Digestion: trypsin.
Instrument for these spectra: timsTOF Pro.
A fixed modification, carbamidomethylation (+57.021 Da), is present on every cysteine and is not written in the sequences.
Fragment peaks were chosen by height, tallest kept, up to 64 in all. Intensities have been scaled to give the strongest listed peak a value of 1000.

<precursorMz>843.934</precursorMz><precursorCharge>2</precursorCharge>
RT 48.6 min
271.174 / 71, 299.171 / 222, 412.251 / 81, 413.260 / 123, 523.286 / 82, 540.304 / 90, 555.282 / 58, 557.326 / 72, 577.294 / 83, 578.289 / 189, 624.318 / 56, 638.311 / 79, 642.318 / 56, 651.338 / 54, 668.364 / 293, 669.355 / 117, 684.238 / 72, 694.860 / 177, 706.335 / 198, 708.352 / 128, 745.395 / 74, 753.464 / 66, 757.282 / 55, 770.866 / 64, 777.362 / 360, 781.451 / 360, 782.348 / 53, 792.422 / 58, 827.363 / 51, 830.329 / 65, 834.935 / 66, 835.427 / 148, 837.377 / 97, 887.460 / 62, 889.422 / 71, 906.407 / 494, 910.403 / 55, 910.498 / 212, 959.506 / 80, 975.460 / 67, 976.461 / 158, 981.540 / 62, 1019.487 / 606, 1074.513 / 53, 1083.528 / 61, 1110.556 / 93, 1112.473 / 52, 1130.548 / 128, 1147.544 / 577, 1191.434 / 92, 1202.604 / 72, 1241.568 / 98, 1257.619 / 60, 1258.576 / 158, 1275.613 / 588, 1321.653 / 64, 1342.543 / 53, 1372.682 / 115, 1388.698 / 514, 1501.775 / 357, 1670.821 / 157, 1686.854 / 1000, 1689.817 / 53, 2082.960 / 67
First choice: NAIIQQIEAEQTNSK - confident
Modified residues: none; Calculated monoisotopic mass: 1685.8584 Da; Intensity explained: 72%; Cleavages seen: 9 of 14; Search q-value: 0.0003; Neutral mass: 1685.853 Da; Stretches of unproven order: N1-A2, Q11-K15
Marked peaks: y5 577.294, y6 706.335, y7 777.362, y8 906.407, y9 1019.487, y10 1147.544, y11 1275.613, y11²⁺ 638.311, y12 1388.698, y12²⁺ 694.860, y13 1501.775, b3 299.171, b4 412.251, b5 540.304, b6 668.364, b7 781.451, b8 910.498, b9 981.540, b10 1110.556, y10-NH3 1130.548, y11-H2O 1257.619, y11-NH3 1258.576, b5-NH3 523.286, b6-NH3 651.338, b12-H2O 1321.653, a3 271.174, precursor-H2O²⁺ 834.935, precursor-NH3²⁺ 835.427, precursor 1686.854